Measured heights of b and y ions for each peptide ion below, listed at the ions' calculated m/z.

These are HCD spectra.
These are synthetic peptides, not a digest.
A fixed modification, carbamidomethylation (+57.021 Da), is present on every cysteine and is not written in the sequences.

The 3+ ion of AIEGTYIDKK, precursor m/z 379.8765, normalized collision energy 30
#1 138.108	1 (y2(2+))
#2 147.113	36 (y1)
#3 185.128	27 (b2)
#4 252.163	2 (y4(2+))
#5 275.208	100 (y2)
#6 314.171	1 (b3)
#7 333.695	15 (y5(2+))
#8 384.219	10 (y6(2+))
#9 390.235	66 (y3)
#10 412.729	13 (y7(2+))
#11 472.240	1 (b5)
#12 477.251	7 (y8(2+))
#13 503.319	57 (y4)
#14 666.382	36 (y5)
#15 767.430	8 (y6)
#16 824.451	18 (y7)
#17 953.494	6 (y8)

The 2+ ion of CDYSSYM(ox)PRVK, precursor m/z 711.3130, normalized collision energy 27
#1 147.113	9 (y1)
#2 276.065	100 (b2)
#3 439.128	60 (b3)
#4 499.335	79 (y4)
#5 526.160	19 (b4)
#6 573.784	63 (y9(2+))
#7 631.298	9 (y10(2+))
#8 646.370	18 (y5)
#9 809.434	32 (y6)
#10 896.466	54 (y7)
#11 923.291	11 (b7)
#12 983.498	95 (y8)
#13 1146.561	58 (y9)
#14 1176.445	7 (b9)
#15 1261.588	7 (y10)

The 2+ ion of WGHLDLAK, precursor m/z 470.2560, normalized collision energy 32
#1 147.113	100 (y1)
#2 218.150	53 (y2)
#3 244.108	6 (b2)
#4 305.143	2 (b5(2+))
#5 331.234	39 (y3)
#6 348.706	89 (y6(2+))
#7 377.216	43 (y7(2+))
#8 381.167	28 (b3)
#9 446.261	23 (y4)
#10 494.251	26 (b4)
#11 559.345	42 (y5)
#12 609.278	21 (b5)
#13 696.404	24 (y6)
#14 722.362	12 (b6)
#15 753.425	62 (y7)
#16 793.399	15 (b7)